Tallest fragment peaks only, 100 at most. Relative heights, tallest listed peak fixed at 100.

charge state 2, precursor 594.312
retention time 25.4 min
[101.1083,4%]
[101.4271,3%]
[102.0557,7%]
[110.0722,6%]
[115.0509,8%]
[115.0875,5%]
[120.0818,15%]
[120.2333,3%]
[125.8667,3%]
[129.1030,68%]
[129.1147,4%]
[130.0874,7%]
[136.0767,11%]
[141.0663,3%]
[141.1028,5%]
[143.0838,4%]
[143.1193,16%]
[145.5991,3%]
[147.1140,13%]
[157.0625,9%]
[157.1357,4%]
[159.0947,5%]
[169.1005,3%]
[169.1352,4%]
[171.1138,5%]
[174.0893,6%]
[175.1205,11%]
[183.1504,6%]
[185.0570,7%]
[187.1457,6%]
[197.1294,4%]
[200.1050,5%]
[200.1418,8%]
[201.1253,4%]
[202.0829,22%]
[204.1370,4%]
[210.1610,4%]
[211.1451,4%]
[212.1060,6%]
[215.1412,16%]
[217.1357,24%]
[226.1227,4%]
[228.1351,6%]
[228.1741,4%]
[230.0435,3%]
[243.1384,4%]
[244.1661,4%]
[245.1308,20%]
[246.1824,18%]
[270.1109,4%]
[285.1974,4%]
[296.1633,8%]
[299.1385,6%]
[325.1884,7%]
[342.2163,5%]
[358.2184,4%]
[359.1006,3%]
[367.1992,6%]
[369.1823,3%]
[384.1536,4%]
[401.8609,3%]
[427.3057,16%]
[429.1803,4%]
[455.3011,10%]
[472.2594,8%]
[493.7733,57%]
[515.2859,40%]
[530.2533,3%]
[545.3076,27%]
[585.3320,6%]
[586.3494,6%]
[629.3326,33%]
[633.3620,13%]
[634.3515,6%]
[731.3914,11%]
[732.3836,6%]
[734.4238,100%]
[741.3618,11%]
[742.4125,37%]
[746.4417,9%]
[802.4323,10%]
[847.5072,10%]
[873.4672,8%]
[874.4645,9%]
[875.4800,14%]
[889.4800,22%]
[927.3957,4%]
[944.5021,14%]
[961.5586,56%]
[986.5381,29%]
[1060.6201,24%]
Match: SNPFINPGDVK
ID confidence: firm
Competing matches: none
PTMs: none
Elemental formula: C53H82N14O17
Calculated monoisotopic mass: 1186.5982 Da
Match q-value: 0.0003
Observed mass: 1186.609 Da
Order taken from the database: S1-N2, P7-D9
What each peak is: immonium K = 101.11, immonium F = 120.08, y1-H2O = 129.10, y1-NH3 = 130.09, y1 = 147.11, a2 = 174.09, b2-NH3 = 185.06, b2 = 202.08, y2 = 246.18, int PGD = 270.11, b3 = 299.14, int INP = 325.19, int PGDV = 369.18, int NPGD = 384.15, b4-NH3 = 429.18, int NPFI = 472.26, y9 2+ = 493.77, y5 = 515.29, y6 = 629.33, y7 = 742.41, y8 = 889.48, y9 = 986.54
Looks chimeric with: KVNIPSYLVR, charge 2, m/z 594.86; its peaks: y1 = 175.12, b2 = 228.17, b3 = 342.22, b4 = 455.30, y6 = 734.42, y7 = 847.51, y8 = 961.56, y9 = 1060.62

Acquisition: Sample conditions: material: cells; genotype: wild type; treatment: electron donor: methanol; dose: 20 mM; medium: sulfate basal medium with cobalt and vitamin B12; time: mid-exponential phase. The digestion used trypsin. Fragmentation was carried out by HCD, with Orbitrap Exploris 480 as the instrument.